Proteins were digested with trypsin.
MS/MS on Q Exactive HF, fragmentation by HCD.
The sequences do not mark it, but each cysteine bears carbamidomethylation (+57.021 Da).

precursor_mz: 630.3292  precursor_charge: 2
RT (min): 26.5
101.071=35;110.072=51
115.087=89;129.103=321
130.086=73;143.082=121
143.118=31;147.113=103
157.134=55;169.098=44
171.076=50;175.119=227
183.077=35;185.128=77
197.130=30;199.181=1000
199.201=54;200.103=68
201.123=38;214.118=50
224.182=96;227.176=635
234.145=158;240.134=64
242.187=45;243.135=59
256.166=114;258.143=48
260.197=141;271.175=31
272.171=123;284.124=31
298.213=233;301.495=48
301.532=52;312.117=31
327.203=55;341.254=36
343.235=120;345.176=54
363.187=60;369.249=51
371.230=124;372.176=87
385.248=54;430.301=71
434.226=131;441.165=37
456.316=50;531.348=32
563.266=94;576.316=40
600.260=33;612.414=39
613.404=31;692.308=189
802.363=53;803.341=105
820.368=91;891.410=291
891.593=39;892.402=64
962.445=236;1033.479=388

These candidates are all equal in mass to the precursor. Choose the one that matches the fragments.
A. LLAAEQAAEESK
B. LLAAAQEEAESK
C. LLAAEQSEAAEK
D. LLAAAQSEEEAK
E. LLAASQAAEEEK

LLAAAQEEAESK, choice B. b and y ion matches: 10 for A, 13 for B, 7 for C, 9 for D and 7 for E.

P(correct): 99%
Fragment matches:
147.11 → y1
234.15 → y2
363.19 → y3
434.23 → y4
563.27 → y5
692.31 → y6
820.37 → y7
891.41 → y8
962.45 → y9
1033.48 → y10
227.18 → b2
298.21 → b3
369.25 → b4
129.10 → y1-H2O
130.09 → y1-NH3
345.18 → y3-H2O
802.36 → y7-H2O
803.34 → y7-NH3
199.18 → a2
341.25 → a4
115.09 → internal AA-CO
143.08 → internal AA
157.13 → internal LA-CO
185.13 → internal LA
200.10 → internal AQ
214.12 → internal AAA
256.17 → internal LAA
327.20 → internal LAAA
101.07 → imm Q